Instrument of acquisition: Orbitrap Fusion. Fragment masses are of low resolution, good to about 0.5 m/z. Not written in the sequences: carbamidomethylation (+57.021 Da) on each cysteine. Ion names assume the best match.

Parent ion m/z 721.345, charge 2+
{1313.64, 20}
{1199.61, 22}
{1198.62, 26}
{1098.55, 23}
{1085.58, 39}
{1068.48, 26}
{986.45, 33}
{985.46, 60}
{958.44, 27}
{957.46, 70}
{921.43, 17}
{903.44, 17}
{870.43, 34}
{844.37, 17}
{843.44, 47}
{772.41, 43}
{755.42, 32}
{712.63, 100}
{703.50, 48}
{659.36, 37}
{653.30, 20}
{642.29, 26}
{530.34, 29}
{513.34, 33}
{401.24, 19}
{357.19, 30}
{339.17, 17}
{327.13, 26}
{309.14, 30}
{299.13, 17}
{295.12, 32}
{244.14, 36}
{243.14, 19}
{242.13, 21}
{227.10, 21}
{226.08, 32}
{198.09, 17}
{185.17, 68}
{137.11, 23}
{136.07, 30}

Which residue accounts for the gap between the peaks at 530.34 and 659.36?
The residue matching the gap of 129.02 is glutamate (E), residue mass 129.04.

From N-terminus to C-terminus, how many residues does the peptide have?
Residues: 12.

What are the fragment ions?
185.17  y1
401.24  y3
530.34  y4
659.36  y5
772.41  y6
843.44  y7
957.46  y8
1085.58  y9
1198.62  y10
1313.64  y11
244.14  b2
357.19  b3
642.29  y5-NH3
1068.48  y9-NH3
226.08  b2-H2O
339.17  b3-H2O
653.30  b6-NH3
755.42  y6-NH3 or a7
712.63  precursor-H2O++
844.37  y7 iso1
958.44  y8 iso1
1199.61  y10 iso1

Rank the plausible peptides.
QDLQNALEESER(+10.01) 0.99